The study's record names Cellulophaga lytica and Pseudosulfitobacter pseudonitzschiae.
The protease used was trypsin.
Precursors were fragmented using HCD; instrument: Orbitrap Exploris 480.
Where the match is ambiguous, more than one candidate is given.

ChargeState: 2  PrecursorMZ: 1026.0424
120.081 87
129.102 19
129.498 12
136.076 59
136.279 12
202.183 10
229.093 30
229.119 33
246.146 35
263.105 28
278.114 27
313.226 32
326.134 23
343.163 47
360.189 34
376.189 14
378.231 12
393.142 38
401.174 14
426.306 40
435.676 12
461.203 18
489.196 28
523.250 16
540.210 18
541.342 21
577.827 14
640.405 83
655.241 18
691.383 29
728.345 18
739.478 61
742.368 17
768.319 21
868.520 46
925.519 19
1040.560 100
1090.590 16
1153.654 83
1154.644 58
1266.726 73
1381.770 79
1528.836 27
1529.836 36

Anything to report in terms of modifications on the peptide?
No reportable modification.

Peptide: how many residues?
Its length is 18 residues.

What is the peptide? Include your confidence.
KAIIDVVEGDIIDFYNNL - near certain, 99%

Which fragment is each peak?
120.081 -> F immonium | 136.076 -> Y immonium | 229.093 -> int. NN | 229.119 -> y2-17 | 246.146 -> y2 | 263.105 -> int. DF | 278.114 -> int. YN | 313.226 -> b3 | 343.163 -> y3-17 | 360.189 -> y3 | 376.189 -> int. IDF | 426.306 -> b4 | 523.250 -> y4 | 540.210 -> int. DFYN | 541.342 -> b5 | 640.405 -> b6 | 691.383 -> b13(2+) | 739.478 -> b7 | 768.319 -> y6-17 | 868.520 -> b8 | 925.519 -> b9 | 1040.560 -> b10 | 1153.654 -> b11 | 1266.726 -> b12 | 1381.770 -> b13 | 1528.836 -> b14 | 1529.836 -> b14+i

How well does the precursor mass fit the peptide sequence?
Error +3.9 ppm vs. calculated m/z 1026.0384.